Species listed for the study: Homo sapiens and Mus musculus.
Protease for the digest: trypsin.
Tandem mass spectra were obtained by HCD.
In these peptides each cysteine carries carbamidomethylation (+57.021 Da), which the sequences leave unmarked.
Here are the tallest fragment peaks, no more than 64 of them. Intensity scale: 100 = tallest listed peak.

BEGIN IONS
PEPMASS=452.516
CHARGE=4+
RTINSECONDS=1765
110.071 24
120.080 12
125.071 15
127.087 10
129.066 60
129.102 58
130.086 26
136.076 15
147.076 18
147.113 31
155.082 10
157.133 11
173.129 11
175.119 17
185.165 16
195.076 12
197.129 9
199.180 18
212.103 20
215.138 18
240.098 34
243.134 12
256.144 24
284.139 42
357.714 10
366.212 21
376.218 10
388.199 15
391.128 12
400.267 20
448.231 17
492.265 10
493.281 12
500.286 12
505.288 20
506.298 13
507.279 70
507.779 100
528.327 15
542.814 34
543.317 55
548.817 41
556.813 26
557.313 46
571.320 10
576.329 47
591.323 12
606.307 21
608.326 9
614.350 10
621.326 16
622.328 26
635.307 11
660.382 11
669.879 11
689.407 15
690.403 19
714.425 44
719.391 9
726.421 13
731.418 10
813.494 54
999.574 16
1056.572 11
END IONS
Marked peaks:
129.102: y1-H2O
130.086: y1-NH3
147.113: y1
199.180: a2
366.212: y6^2
660.382: y5
669.879: y12^2
726.421: y13^2
731.418: y6
1056.572: y9
Hits:
  LLELGPKPEVAQQTRK (0.90)
Elemental formula: C80H139N23O24
Theoretical neutral mass: 1806.0363 Da
Intensity explained: 15%
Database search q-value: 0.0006
Order not shown by the fragments: L1-E3, G5-K7, P8-V10, Q12-R15
Probable second peptide in the scan: EQPWVSVQPRK [z=3] - y3 400.267, y4 528.327, y6 714.425, y7 813.494, y8 999.574